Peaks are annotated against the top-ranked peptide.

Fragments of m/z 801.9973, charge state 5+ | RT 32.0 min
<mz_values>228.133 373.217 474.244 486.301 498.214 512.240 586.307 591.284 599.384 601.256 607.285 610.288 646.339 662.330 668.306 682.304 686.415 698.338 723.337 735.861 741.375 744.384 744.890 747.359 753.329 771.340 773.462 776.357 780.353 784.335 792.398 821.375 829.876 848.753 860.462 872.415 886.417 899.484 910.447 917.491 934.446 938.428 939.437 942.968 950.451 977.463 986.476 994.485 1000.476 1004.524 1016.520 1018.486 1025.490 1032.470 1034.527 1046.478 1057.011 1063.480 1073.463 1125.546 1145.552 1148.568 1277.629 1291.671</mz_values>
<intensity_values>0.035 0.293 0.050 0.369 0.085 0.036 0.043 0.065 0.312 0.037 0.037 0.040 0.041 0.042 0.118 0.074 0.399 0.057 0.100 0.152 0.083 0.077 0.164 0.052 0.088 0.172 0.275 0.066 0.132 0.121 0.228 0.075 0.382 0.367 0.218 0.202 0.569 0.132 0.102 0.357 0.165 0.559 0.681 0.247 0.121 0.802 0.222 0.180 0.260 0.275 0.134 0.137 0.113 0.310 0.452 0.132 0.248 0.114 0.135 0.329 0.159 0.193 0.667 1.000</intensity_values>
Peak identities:
373.217 y3
486.301 y4
599.384 y5
686.415 y6
773.462 y7
860.462 y8
917.491 y9
1004.524 y10
1277.629 y13
668.306 b12^2+
780.353 b14^2+
829.876 b15^2+
886.417 b16^2+
591.284 b16^3+
942.968 b17^2+
1057.011 b19^2+
1125.546 b20^2+
910.447 b25^3+
939.437 b26^3+
899.484 y9-H2O
771.340 b14-H2O^2+
821.375 b15-NH3^2+
934.446 b17-NH3^2+
First choice: IPGC[Carbamidomethyl]NVALEHEDHSVLIIN[Deamidated]HPPTPSSDASGSSSLLPTR
Match confidence: 80%

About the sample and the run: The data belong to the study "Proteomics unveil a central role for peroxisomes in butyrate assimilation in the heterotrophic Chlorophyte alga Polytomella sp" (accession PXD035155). The sample analysed here came from Polytomella sp. SAG 198.80. Experimental condition: strain: SAG 198.80; material: cells; medium: HAP medium with acetate (1 gC/L); time: exponential growth phase. The enzyme used for digestion was trypsin. Source instrument: Q Exactive HF.